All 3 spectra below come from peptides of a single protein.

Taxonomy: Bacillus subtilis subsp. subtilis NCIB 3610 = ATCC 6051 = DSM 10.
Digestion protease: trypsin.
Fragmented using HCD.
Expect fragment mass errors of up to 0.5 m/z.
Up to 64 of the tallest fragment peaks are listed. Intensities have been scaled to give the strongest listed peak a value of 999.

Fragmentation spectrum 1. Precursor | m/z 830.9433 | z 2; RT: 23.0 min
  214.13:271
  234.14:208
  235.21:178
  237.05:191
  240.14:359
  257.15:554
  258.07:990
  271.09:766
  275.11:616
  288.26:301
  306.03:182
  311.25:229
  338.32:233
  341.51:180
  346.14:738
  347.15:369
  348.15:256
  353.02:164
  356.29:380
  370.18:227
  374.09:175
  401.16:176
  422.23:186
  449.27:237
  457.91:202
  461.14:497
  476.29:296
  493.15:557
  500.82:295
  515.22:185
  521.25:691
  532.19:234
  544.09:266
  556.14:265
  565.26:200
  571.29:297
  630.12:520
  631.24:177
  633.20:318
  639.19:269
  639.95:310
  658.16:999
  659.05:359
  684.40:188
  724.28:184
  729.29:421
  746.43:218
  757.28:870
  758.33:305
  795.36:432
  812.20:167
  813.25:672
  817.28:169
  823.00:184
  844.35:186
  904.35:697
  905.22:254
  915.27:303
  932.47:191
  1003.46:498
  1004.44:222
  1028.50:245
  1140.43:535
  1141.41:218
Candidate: VNGIHHVSALTADAQK (confidence 99%)
Peak assignments: b6 = 658.16, b7 = 757.28, b3 = 271.09, y3 = 346.14, y9 = 904.35, b5 = 521.25, y2 = 275.11, a5 or y10-H2O++ = 493.15, y2-H2O = 257.15, y11 = 1140.43, y10 = 1003.46, y4 = 461.14, a7 or y7-NH3 = 729.29, b6 isotope = 659.05, y6 = 633.20, b7 isotope = 758.33, b9 = 915.27, b2 = 214.13, y12++ = 639.19, y9 isotope = 905.22, b10 = 1028.50, y5 = 532.19, y10 isotope = 1004.44, y7 = 746.43, y11 isotope = 1141.41, b11++ = 565.26, b8 = 844.35, y5-NH3 or b10++ = 515.22, y14++ = 724.28, y8 = 817.28

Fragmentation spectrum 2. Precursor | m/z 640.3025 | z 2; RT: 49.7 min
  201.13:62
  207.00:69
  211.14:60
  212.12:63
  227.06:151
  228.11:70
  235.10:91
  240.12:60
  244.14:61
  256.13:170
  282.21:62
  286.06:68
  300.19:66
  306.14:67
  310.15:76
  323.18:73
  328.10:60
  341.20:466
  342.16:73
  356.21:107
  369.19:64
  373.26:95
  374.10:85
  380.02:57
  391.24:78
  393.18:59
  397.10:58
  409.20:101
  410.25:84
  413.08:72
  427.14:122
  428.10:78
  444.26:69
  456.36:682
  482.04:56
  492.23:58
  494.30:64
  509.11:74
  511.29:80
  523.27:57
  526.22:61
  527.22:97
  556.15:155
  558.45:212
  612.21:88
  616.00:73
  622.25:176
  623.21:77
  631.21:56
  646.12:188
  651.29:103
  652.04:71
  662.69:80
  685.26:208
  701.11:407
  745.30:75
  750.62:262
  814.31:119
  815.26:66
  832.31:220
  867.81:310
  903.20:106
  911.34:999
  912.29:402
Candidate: [-17.0265]-QSGIPEEFSFR (confidence 99%)
Peak assignments: y7 = 911.34, y7++ = 456.36, a4 = 341.20, y7 isotope = 912.29, y5 = 685.26, b3 = 256.13, y4 = 556.15, y6 = 814.31, y3 = 409.20, y3-H2O = 391.24, y6 isotope = 815.26, b4 = 369.19, precursor-H2O++ = 631.21

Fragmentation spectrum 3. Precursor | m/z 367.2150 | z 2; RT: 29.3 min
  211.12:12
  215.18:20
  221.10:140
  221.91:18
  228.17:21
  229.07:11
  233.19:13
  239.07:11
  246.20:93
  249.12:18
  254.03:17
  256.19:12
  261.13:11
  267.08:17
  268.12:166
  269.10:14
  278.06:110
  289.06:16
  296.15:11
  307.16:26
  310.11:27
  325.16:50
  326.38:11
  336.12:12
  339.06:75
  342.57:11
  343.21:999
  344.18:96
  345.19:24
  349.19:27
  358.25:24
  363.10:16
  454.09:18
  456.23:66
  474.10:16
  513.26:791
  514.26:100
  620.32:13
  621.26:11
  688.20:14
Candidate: GYGLPVK (confidence 99%)
Peak assignments: y3 = 343.21, y5 = 513.26, b2 = 221.10, b3 = 278.06, y5 isotope = 514.26, y2 = 246.20, y4 = 456.23, y3-H2O = 325.16, precursor-H2O++ = 358.25, y2-H2O = 228.17

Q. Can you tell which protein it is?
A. Putative ring-cleaving dioxygenase MhqA (mhqA, O34689).

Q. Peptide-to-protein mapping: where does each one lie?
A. VNGIHHVSALTADAQK (3-18), GYGLPVK (136-142), QSGIPEEFSFR (143-153).

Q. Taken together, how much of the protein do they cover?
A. The covered part amounts to 34 of 316 residues (11%).